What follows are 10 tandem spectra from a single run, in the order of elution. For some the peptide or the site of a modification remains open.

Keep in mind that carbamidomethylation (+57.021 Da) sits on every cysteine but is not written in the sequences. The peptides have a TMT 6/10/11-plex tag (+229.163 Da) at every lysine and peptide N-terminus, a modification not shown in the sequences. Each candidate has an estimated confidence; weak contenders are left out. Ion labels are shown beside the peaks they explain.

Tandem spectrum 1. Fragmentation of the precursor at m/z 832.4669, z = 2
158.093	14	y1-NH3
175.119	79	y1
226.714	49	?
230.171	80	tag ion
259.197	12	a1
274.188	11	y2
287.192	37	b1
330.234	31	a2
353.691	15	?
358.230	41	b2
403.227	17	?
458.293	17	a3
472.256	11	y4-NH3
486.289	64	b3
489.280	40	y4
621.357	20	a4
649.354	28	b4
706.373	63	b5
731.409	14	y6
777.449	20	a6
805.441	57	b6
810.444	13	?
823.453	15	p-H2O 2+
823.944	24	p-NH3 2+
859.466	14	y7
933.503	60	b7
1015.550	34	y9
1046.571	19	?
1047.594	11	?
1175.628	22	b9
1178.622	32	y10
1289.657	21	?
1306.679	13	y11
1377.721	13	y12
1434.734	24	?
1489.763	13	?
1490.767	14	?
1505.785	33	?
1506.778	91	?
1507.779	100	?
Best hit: GAQYGVQLENTVR
Conf.: 99%

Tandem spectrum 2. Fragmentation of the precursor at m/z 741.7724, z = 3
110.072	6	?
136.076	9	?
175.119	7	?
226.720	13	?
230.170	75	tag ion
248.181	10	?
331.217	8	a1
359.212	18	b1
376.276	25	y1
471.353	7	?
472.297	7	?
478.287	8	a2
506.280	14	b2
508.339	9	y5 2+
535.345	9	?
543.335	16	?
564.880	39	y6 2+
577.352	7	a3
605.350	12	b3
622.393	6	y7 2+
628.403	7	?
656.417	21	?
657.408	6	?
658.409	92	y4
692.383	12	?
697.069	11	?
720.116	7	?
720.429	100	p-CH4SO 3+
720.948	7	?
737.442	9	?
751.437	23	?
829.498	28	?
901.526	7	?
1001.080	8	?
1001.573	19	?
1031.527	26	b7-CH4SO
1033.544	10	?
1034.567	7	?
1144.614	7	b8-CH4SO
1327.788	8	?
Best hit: EFVDM[+15.9949]LDLKPGQK
Conf.: 99%

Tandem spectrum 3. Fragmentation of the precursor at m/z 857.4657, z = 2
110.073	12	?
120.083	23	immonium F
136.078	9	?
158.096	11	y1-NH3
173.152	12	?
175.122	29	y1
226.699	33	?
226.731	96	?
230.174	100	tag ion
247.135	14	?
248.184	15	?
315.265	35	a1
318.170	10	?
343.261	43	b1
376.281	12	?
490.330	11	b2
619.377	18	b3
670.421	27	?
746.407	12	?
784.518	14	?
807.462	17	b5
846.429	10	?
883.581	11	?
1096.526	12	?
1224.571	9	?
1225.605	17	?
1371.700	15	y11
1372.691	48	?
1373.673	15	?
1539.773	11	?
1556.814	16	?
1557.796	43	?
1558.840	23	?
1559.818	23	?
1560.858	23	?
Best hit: IFESTFQEQLSR
Conf.: 90%

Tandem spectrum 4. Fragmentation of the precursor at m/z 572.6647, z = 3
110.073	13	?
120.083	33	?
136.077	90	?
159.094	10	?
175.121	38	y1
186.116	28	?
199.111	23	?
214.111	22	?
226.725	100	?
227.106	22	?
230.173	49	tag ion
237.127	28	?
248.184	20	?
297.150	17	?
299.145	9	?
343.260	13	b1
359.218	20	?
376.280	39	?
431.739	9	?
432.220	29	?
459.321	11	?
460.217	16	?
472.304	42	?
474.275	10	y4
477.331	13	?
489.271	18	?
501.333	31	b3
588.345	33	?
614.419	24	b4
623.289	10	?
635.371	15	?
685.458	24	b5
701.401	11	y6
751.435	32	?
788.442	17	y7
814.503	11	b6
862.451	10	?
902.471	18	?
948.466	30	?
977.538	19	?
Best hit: LASLAENSLNAVER
Conf.: 99%

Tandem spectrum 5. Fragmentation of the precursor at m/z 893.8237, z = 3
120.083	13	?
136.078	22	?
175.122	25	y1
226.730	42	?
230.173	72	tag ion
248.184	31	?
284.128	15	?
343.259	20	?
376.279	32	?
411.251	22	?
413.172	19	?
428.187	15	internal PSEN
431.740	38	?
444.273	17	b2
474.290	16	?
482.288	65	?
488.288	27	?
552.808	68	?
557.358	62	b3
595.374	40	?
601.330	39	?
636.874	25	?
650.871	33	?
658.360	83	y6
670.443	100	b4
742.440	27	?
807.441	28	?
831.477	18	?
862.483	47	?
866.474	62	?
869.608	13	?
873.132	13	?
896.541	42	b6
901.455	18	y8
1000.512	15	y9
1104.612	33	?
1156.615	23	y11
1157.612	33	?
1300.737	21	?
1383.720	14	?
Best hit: DVLIPEPSENTVGVVQDPVSAER
Conf.: 90%

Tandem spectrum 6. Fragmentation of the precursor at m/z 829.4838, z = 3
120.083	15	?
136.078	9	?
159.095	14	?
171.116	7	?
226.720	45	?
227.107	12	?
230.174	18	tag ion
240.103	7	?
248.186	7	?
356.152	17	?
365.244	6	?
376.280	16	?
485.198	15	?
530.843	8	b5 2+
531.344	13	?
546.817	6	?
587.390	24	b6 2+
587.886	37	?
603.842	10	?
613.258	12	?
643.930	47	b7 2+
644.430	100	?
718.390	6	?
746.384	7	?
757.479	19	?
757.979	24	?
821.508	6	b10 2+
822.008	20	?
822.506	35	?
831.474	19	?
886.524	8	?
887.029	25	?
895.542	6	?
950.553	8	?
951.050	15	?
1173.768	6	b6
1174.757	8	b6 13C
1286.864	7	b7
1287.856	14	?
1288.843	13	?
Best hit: KLVCTLLPEEEQVAAAVSA
Conf.: 60%

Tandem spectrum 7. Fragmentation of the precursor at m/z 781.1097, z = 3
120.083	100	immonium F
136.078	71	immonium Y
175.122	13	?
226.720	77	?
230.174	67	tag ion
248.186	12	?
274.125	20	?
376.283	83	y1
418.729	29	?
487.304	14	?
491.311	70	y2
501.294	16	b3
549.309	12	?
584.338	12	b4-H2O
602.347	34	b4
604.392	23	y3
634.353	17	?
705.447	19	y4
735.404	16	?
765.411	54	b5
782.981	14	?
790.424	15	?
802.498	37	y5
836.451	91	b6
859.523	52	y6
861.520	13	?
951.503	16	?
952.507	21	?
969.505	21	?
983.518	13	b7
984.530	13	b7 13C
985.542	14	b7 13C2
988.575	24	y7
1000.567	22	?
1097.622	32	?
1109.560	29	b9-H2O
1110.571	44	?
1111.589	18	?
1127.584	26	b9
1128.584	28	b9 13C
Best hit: EAATYAFGSILEGPTIDK
Conf.: 99%

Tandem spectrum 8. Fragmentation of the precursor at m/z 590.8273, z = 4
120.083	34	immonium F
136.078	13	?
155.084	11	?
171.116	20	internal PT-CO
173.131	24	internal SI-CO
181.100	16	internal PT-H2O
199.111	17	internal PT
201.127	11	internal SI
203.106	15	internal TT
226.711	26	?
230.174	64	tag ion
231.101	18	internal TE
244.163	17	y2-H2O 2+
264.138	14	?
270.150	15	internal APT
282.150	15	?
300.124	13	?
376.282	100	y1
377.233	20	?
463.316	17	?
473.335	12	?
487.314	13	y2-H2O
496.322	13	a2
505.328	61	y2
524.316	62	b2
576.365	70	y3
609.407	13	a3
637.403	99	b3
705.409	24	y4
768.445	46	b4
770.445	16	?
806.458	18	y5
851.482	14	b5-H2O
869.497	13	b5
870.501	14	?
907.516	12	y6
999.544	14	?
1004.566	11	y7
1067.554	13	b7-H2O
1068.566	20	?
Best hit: FFLMTESISAPTTEAEK
Conf.: 99%

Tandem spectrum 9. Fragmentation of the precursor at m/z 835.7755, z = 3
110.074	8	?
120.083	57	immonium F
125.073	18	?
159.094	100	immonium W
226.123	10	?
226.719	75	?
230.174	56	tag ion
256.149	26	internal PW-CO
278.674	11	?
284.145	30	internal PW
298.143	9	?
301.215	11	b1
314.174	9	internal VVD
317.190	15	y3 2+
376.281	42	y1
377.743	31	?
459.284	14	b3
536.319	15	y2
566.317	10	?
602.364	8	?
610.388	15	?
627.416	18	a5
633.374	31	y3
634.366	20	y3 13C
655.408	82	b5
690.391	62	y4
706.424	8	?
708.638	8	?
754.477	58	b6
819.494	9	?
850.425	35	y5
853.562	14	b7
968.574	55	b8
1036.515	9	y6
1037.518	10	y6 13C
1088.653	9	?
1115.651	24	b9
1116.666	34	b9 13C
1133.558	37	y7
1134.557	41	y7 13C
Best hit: ATGPVVVDFWAPWCGPCK
Conf.: 99%

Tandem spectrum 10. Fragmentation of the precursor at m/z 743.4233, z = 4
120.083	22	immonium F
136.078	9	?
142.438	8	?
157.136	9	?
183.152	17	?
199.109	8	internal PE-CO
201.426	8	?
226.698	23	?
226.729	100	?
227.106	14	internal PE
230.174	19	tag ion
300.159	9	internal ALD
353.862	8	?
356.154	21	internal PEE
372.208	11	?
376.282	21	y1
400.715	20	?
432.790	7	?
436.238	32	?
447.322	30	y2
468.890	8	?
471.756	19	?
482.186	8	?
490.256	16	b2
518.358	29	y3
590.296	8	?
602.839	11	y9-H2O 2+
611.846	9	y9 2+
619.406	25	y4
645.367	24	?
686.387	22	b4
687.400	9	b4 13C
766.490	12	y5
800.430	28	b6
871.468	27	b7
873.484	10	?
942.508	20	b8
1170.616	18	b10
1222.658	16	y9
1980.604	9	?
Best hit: EMPVGGAALDLVGVPLPEETFTAAK
Conf.: 99%

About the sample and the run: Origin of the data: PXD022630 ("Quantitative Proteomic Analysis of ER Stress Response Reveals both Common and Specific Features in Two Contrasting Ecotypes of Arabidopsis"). Sample from Arabidopsis thaliana. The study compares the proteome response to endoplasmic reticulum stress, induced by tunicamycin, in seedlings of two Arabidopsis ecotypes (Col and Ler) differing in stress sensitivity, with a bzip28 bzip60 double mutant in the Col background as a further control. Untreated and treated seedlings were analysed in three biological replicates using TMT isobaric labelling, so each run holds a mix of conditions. For digestion, trypsin was used. Precursors were fragmented using HCD; instrument: Q Exactive.